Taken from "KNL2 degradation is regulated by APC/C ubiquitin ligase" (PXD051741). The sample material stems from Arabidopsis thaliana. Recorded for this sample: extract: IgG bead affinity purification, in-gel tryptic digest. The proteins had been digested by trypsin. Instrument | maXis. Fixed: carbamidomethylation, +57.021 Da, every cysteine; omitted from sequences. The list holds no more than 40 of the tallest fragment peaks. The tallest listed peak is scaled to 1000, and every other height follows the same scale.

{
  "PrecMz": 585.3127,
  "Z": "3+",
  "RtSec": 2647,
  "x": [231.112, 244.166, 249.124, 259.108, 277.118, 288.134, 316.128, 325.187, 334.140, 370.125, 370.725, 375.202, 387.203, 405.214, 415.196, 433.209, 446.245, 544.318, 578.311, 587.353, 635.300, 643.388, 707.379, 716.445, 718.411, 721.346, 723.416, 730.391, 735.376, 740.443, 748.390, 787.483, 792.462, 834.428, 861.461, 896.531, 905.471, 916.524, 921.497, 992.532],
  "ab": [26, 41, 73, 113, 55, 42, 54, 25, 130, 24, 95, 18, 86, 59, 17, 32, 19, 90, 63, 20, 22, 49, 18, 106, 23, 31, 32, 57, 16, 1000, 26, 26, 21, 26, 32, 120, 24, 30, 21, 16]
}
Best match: LIDKYDLYGQVAMPK (0.90)
Elemental formula: C81H128N18O23S; Monoisotopic mass: 1752.9120 Da; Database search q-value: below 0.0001; Measured neutral mass: 1752.916 Da; Order not shown by the fragments: L1-D6, G9-V11, P14-K15
Assignments:
m/z 244.166: y2
m/z 375.202: y3
m/z 446.245: y4
m/z 730.391: y7
m/z 748.390: b6
m/z 861.461: b7